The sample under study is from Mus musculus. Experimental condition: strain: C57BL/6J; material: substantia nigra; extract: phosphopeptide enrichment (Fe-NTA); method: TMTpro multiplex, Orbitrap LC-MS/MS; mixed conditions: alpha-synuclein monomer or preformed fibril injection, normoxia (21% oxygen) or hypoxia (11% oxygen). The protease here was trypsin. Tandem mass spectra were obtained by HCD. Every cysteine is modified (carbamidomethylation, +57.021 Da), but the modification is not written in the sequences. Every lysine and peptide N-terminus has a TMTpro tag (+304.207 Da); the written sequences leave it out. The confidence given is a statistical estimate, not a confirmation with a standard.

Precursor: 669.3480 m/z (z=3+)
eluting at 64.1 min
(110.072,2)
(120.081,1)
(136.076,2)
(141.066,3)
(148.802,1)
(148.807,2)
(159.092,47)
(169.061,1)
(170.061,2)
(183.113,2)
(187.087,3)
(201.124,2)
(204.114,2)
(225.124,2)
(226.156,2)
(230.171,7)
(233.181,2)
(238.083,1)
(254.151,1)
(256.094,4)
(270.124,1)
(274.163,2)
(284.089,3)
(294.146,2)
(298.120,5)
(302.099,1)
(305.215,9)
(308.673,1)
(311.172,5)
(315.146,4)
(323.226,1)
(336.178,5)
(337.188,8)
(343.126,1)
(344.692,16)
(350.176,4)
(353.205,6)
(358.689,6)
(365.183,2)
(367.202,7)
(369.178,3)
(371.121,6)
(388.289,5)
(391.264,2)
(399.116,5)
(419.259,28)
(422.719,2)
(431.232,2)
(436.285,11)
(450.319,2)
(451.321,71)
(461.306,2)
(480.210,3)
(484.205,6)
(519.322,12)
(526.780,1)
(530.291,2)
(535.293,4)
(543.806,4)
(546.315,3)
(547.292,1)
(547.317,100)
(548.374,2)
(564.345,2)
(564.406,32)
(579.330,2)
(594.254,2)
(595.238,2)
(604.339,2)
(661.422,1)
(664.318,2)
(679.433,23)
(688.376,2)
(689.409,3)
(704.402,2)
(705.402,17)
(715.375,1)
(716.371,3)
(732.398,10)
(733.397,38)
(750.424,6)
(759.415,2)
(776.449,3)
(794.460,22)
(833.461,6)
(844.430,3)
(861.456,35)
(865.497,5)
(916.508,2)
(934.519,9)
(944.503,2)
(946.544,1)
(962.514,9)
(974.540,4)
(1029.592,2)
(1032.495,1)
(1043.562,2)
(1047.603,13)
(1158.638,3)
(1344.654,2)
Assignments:
| m/z | ion |
|---|---|
| 451.321 | y1 +K |
| 564.406 | y2 +L |
| 679.433 | y3 +D |
| 794.460 | y4 +D |
| 865.497 | y5 +A |
| 1032.495 | y6 +S(ph) |
| 419.259 | b1 +N |
| 547.317 | b2 +Q |
| 733.397 | b3 +W |
| 861.456 | b4 +Q |
| 974.540 | b5 +L |
| 661.422 | y3-H2O |
| 776.449 | y4-H2O |
| 934.519 | y6-H3PO4 |
| 1047.603 | y7-H3PO4 |
| 530.291 | b2-NH3 |
| 716.371 | b3-NH3 |
| 844.430 | b4-NH3 |
| 1043.562 | b6-H3PO4 |
| 1344.654 | b9-H3PO4 |
| 391.264 | a1 |
| 519.322 | a2 |
| 705.402 | a3 |
| 833.461 | a4 |
| 946.544 | a5 |
| 302.099 | internal ADD |
| 315.146 | internal QW |
| 159.092 | Imm-W |
| 305.215 | tag ion |
Proposed sequence: NQWQLS(ph)ADDLK
Confidence: secure, 99%
Molecular formula: C73[13C]14H139N18[15N]4O29P | Calculated mass: 2005.0167 Da | Precursor error: +2.7 ppm | Intensity explained: 68% | Cleavages seen: 10 of 10 | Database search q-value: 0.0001 | Protein match: 2',3'-cyclic-nucleotide 3'-phosphodiesterase (Cnp, P16330) | Location: 164-174 | Taxon: Mus musculus | Neutral mass: 2005.022 Da | Residues whose order the peaks leave open: none